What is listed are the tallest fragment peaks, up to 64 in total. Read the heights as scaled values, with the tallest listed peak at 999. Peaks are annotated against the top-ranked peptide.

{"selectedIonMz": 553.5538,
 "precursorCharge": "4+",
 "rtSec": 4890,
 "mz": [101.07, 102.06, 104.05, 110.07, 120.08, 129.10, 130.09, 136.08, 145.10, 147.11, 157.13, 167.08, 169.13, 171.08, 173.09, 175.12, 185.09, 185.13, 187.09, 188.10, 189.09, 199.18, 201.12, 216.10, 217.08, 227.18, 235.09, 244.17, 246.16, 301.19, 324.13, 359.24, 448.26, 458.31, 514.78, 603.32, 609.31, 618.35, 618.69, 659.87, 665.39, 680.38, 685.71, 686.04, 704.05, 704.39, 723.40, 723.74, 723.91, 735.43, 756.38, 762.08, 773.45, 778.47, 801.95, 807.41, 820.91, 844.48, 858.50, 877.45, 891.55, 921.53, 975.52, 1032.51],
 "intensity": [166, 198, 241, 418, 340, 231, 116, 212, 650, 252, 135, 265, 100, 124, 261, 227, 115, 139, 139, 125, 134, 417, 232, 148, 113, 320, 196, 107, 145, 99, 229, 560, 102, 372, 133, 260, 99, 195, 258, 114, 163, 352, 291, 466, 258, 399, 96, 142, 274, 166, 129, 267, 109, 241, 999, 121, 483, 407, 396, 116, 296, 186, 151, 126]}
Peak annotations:
mz,ion
102.06,imm E
110.07,imm H
120.08,imm F
145.10,a2
157.13,IA-CO internal
173.09,b2
175.12,y1
185.13,IA internal
201.12,VT internal
246.16,y2
324.13,GEH internal
359.24,y3
458.31,y4
609.31,b6
618.35,y17+++
618.69,y17+++ 13C
680.38,y19+++
704.05,y20+++
704.39,y20+++ 13C
723.91,y13++
756.38,b15++
773.45,y14++
801.95,y15++
820.91,b16++
858.50,y16++
877.45,b17++
Sequences that fit:
#1 TAGEHLGVTFRVEGGELVIAR | 0.99
Chemical formula: C97H159N29O30
Share of listed intensity explained: 52%
Bond coverage: 13 of 20
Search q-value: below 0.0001
Protein's organism: Mus musculus

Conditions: The sample material stems from Mus musculus. Recorded for this sample: strain: C57BL/10J; extract: SDS lysate, MED FASP LysC and trypsin digest. Peptides were produced with trypsin as the protease. The spectra come from Q Exactive HF, and fragmentation was by HCD.